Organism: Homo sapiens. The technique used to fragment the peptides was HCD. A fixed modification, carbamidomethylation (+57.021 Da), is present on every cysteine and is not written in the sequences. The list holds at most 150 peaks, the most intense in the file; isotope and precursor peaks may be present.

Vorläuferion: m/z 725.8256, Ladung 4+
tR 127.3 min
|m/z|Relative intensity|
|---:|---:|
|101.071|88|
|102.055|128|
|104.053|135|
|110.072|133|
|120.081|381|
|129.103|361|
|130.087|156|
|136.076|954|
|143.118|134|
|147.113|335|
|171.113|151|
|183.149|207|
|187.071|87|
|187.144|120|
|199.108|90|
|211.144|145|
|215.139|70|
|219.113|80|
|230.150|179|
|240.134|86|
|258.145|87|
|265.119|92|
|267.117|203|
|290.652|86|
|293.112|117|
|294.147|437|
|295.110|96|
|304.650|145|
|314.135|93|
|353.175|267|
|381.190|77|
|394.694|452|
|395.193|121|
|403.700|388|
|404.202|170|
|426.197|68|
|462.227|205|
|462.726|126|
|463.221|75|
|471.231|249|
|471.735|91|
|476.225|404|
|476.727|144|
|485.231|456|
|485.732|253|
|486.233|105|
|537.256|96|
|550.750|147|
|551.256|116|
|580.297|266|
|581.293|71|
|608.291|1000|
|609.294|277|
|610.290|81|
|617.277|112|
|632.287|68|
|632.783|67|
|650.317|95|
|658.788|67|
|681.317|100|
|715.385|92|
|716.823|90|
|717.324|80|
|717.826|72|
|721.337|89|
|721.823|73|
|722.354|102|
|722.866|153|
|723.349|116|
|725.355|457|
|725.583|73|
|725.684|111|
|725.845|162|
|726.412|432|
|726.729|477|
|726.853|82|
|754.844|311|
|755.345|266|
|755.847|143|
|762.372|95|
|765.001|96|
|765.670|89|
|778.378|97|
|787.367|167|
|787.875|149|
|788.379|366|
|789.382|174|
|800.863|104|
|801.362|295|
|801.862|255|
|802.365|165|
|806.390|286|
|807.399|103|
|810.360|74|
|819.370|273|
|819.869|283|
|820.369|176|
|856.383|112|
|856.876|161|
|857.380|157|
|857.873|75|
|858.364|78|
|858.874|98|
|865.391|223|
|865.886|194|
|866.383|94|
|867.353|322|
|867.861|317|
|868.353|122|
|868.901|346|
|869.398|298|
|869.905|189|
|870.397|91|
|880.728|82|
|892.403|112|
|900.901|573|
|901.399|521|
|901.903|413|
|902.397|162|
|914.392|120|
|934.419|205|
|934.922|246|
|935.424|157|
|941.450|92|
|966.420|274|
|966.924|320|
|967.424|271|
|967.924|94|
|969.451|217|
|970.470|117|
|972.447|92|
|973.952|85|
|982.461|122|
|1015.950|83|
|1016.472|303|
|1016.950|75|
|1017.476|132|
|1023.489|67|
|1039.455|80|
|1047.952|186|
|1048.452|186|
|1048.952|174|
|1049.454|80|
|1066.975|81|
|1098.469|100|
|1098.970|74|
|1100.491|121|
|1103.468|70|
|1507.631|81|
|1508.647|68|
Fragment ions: 608.29 is b6; 136.08 is imm. Y; 900.90 is y14++; 901.40 is y14++ M+1; 485.23 is b9++; 394.69 is b8-H2O++; 294.15 is y2; 901.90 is y14++ M+2; 476.23 is b9-H2O++; 403.70 is b8++; 120.08 is imm. F; 788.38 is b8-H2O; 129.10 is y1-H2O; 868.90 is y14-CH4SO++; 147.11 is y1; 966.92 is y15++ M+1; 754.84 is y12++; 869.40 is y14-CH4SO++ M+1; 806.39 is b8; 819.87 is y13++ M+1; 609.29 is b6 M+1; 966.42 is y15++; 819.37 is y13++; 967.42 is y15++ M+2; 353.18 is b7++; 580.30 is a6; 755.35 is y12++ M+1; 485.73 is b9++ M+1; 934.92 is y15-CH4SO++ M+1; 969.45 is b9; 462.23 is b4-H2O; 934.42 is y15-CH4SO++; 267.12 is int(YM-CO); 869.91 is y14-CH4SO++ M+2; 1047.95 is y16++; 1048.45 is y16++ M+1; 230.15 is y2-CH4SO; 820.37 is y13++ M+2; 789.38 is b8-H2O M+1; 1048.95 is y16++ M+2; 404.20 is b8++ M+1; 787.37 is y13-CH4SO++; 902.40 is y14++ M+3; 935.42 is y15-CH4SO++ M+2; 130.09 is y1-NH3; 171.11 is int(PT-CO); 787.88 is y13-CH4SO++ M+1; 550.75 is b10++; 304.65 is b6++; 476.73 is b9-H2O++ M+1; 755.85 is y12++ M+2; 104.05 is imm. M; 110.07 is imm. H; 102.06 is imm. E; 1100.49 is b10; 395.19 is b8-H2O++ M+1; 914.39 is y8; 293.11 is int(YE); 551.26 is b10++ M+1; 617.28 is y10++; 486.23 is b9++ M+2; 807.40 is b8 M+1; 681.32 is y11++; 1098.47 is y17++; 295.11 is int(YM); 765.00 is y18+++; 537.26 is b5; 967.92 is y15++ M+3; 265.12 is int(TY); 199.11 is int(PT); 101.07 is imm. Q; 187.07 is int(DA); 1015.95 is y16-CH4SO++; 1039.46 is y16-NH3++; 1049.45 is y16++ M+3; 810.36 is y13-H2O++; 1098.97 is y17++ M+1; 632.29 is b11++; 632.78 is b11++ M+1
Candidate: HRDAGAPTYMYEFQYRPSFSSDM(ox)K
Match confidence: 0.99
Mods: oxidation on M23
Elemental formula: C128H182N34O40S2
Theoretical neutral mass: 2899.2694 Da
Matched intensity: 65%
Backbone bonds with an ion: 13 of 23
Protein: Liver carboxylesterase 1 (CES1, P23141)
Protein's organism: Homo sapiens